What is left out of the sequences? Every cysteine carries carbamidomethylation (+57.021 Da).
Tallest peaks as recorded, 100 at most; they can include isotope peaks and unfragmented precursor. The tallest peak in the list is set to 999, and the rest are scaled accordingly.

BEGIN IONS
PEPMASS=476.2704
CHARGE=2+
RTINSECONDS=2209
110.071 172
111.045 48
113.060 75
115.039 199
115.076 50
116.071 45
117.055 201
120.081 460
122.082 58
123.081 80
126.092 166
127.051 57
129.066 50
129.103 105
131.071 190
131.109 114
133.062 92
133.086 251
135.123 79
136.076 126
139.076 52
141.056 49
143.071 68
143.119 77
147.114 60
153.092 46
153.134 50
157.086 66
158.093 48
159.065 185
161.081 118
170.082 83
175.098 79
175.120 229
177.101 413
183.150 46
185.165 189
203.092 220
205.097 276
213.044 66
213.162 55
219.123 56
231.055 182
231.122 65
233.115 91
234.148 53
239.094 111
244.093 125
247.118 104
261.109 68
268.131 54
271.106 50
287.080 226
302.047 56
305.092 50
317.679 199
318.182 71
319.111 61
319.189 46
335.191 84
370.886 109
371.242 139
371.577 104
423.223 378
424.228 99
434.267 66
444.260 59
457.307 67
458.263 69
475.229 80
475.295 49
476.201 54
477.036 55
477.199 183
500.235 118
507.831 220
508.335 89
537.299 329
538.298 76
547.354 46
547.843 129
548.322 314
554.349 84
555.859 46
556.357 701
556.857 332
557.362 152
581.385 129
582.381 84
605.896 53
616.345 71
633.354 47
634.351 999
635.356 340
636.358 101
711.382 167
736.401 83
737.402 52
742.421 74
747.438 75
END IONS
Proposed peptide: GFLPPASEK[+6.0201]
Match confidence: 0.85
Lower-ranked matches: none in contention
Modified residues: a heavy SILAC label on K9 | Formula: C38[13C]6H68N10O13 | Matched intensity: 30% | Bond coverage: 4 of 8 | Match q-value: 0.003
Fragment assignments: F immonium = 120.08, y1-H2O = 135.12, y1 = 153.13, a2 = 177.10, b2 = 205.10, y6++ = 317.68, y6++ isotope = 318.18, y4-NH3 = 423.22, y4-NH3 isotope = 424.23, y5 = 537.30, y5 isotope = 538.30, y6-H2O = 616.35, y6 = 634.35, y6 isotope = 635.36, y6 2nd isotope = 636.36, y7 = 747.44

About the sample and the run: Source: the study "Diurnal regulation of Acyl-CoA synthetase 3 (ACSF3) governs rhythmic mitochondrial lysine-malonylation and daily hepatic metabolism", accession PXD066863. In terms of species, the sample is from Mus musculus. Sample conditions: material: liver; genotype: Acsf3 knockdown (sh-Acsf3); time: 21 hour; extract: anti-malonyl-lysine antibody enrichment; spike-in: heavy SILAC liver reference mix. The enzyme used for digestion was trypsin. Acquisition details: instrument Orbitrap Exploris 480, fragmentation HCD.